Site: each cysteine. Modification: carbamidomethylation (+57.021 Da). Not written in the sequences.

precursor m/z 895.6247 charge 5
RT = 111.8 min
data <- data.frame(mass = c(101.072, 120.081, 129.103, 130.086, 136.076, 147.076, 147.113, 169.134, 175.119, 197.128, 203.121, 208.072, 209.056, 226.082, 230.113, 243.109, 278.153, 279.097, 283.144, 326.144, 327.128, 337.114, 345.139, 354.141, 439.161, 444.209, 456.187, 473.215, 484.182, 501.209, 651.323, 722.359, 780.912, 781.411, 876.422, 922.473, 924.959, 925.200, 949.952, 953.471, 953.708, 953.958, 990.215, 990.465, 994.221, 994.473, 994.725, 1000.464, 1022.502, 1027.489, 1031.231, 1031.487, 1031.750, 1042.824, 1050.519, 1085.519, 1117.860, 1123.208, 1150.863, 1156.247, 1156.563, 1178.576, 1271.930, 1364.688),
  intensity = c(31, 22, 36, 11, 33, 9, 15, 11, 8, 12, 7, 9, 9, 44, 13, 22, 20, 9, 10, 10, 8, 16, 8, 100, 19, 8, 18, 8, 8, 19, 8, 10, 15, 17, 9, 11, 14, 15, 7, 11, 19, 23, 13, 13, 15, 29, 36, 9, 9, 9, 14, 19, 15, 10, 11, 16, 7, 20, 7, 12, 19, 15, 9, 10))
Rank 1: (-17.03)-QNQFYDTQVIKQENESGYERRPLEMEQQQAYRPEMK [90%]
PTMs: cyclisation to pyroglutamate on the N-terminus
Chemical formula: C192H293N55O65S2
Calculated mass: 4473.0754 Da
Precursor error: +2.6 ppm
Backbone bonds with an ion: 9 of 35
From protein: Heterogeneous nuclear ribonucleoprotein U-like protein 1 (HNRNPUL1, Q9BUJ2)
Precursor neutral mass: 4473.087 Da
Order not fixed by the main ion series: Q1-N2, Y5-V9, Q12-Q28, Q29-E34
Explained peaks:
- immonium Q, 101.072
- immonium F, 120.081
- y(1)-H2O, 129.103
- y(1)-NH3, 130.086
- immonium Y, 136.076
- y(1), 147.113
- b(2)-H2O, 208.072
- b(2)-NH3, 209.056
- b(2), 226.082
- y(2), 278.153
- a(3), 326.144
- int(DTQ-H2O), 327.128
- b(3)-NH3, 337.114
- int(DTQ), 345.139
- b(3), 354.141
- int(DTQV), 444.209
- a(4), 473.215
- b(4)-NH3, 484.182
- b(4), 501.209
- y(8), 1022.502
- y(25)³⁺, 1042.824
- y(26)³⁺, 1085.519
- y(27)³⁺, 1123.208

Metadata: Derived from Homo sapiens. Experimental condition: material: peripheral blood mononuclear cells; treatment: inflammatory stimulation; extract: nuclear proteins; method: Q Exactive LC-MS/MS. For digestion, trypsin was used. Fragmentation used: HCD.